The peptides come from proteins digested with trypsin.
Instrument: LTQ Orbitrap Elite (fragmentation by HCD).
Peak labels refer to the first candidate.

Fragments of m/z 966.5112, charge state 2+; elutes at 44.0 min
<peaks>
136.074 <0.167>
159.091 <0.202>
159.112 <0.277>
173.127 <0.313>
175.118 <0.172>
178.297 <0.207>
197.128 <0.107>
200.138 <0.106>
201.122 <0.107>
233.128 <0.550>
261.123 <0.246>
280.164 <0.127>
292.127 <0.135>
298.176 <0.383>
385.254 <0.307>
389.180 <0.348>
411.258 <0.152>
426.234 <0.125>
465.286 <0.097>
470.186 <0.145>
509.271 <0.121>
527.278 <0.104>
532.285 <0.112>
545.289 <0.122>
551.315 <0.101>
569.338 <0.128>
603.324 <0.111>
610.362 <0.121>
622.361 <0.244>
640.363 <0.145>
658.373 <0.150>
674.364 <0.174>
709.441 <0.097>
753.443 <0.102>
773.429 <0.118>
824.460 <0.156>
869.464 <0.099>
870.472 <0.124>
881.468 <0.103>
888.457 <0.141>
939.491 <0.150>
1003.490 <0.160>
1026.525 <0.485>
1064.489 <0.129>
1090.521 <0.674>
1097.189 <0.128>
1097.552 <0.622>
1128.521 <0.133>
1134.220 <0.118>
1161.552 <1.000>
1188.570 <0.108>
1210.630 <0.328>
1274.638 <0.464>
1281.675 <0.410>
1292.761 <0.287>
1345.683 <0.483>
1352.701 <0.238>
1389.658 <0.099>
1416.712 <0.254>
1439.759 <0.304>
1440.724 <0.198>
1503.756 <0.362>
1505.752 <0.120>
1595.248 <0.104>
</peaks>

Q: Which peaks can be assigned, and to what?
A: 175.12 y1+ +R | 385.25 y3+ +PI | 532.29 y4+ +M(ox) | 603.32 y5+ +A | 674.36 y6+ +A | 773.43 y7+ +V | 888.46 y8+ +D | 1003.49 y9+ +N(deam) | 1090.52 y10+ +S | 1161.55 y11+ +A | 1274.64 y12+ +L | 1345.68 y13+ +A | 1416.71 y14+ +A | 1503.76 y15+ +S | 658.37 b7+ | 610.36 y6-CH4SO+ | 824.46 y8-CH4SO+ | 939.49 y9-CH4SO+ | 1097.55 y11-CH4SO+ | 1210.63 y12-CH4SO+ | 1281.68 y13-CH4SO+ | 197.13 b2-H2O+ | 298.18 b3-H2O+ | 411.26 b4-H2O+ | 640.36 b7-H2O+ | 753.44 b8-H2O+ | 173.13 int. LS-CO | 201.12 int. LS

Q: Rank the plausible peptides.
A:
  LTTLSAALASN(deam)DVAAM(ox)PIR	99%